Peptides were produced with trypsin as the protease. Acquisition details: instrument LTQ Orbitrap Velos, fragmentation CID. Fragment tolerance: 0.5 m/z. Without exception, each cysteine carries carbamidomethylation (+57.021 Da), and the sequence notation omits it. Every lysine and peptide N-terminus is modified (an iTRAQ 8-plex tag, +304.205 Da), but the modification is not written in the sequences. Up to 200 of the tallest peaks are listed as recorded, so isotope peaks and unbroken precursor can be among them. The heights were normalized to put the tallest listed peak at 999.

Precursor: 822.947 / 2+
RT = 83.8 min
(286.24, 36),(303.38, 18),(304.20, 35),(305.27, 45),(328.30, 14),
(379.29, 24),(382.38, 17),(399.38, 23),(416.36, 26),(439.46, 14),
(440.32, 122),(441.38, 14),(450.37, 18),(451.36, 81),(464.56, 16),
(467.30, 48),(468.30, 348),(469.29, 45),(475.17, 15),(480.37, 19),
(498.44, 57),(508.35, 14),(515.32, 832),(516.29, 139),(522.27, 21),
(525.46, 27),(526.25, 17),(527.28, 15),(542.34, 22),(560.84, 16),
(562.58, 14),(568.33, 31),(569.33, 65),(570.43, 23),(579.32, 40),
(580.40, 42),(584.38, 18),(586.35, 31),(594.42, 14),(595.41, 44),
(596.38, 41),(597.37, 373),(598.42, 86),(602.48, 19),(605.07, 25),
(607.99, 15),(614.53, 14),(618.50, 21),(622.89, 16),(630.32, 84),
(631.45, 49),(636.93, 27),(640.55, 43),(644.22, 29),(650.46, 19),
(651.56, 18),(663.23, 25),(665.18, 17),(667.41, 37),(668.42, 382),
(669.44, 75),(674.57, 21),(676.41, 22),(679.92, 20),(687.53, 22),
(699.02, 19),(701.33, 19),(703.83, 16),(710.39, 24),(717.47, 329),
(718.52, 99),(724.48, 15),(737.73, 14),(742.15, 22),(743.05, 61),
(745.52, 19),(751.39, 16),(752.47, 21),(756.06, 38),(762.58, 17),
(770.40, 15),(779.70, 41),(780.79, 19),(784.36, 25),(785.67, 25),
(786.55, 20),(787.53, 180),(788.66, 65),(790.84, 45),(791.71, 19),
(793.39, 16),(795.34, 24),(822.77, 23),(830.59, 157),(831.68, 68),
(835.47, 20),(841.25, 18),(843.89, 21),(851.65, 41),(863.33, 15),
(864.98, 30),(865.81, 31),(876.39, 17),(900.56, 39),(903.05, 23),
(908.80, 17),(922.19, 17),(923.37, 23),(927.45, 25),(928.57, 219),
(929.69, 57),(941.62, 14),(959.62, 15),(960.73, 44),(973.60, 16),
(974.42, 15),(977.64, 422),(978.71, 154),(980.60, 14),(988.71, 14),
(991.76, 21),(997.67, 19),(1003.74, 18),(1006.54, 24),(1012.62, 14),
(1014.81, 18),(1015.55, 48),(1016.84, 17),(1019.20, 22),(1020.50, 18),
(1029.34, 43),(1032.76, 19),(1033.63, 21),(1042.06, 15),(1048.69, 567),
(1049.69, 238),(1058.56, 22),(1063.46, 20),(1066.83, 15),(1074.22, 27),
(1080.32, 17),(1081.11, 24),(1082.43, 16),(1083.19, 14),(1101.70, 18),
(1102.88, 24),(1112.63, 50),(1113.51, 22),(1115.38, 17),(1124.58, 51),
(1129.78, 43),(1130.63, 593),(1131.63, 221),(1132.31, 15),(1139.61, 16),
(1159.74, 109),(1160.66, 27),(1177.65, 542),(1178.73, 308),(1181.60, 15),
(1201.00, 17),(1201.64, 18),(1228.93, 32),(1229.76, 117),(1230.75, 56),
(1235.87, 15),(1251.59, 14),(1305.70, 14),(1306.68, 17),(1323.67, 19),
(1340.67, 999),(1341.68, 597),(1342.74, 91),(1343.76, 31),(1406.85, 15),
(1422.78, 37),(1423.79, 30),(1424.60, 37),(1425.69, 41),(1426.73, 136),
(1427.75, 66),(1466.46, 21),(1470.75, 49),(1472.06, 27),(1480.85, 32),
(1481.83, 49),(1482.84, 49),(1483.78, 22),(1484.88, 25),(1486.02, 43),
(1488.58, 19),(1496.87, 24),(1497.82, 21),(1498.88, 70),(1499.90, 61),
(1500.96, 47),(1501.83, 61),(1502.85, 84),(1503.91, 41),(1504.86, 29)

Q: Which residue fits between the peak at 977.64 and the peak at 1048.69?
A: The two peaks differ by 71.05; this matches alanine (A), residue mass 71.04.

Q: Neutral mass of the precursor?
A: Subtract 1.00728 from the m/z and multiply the result by 2: 1643.879 Da.

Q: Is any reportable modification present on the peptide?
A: Modifications to report: none.

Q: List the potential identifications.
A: YEAFISDVLQR 99%

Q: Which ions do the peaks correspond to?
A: 286.24 = y2-NH3; 416.36 = y3; 440.32 = a1; 468.30 = b1; 469.29 = b1 iso1; 515.32 = y4; 516.29 = y4 iso1; 569.33 = a2; 579.32 = b2-H2O; 597.37 = b2; 598.42 = b2 iso1; 630.32 = y5; 668.42 = b3; 669.44 = b3 iso1; 717.47 = y6; 718.52 = y6 iso1; 787.53 = a4; 830.59 = y7; 831.68 = y7 iso1; 928.57 = b5; 929.69 = b5 iso1; 977.64 = y8; 978.71 = y8 iso1; 1015.55 = b6; 1048.69 = y9; 1049.69 = y9 iso1; 1112.63 = b7-H2O; 1113.51 = b7-H2O iso1; 1130.63 = b7; 1131.63 = b7 iso1; 1159.74 = y10-H2O; 1177.65 = y10; 1178.73 = y10 iso1; 1229.76 = b8; 1230.75 = b8 iso1; 1470.75 = b10

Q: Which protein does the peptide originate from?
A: Protein UXT (Uxt, Q63ZY7, Rattus norvegicus), residues 20 to 30.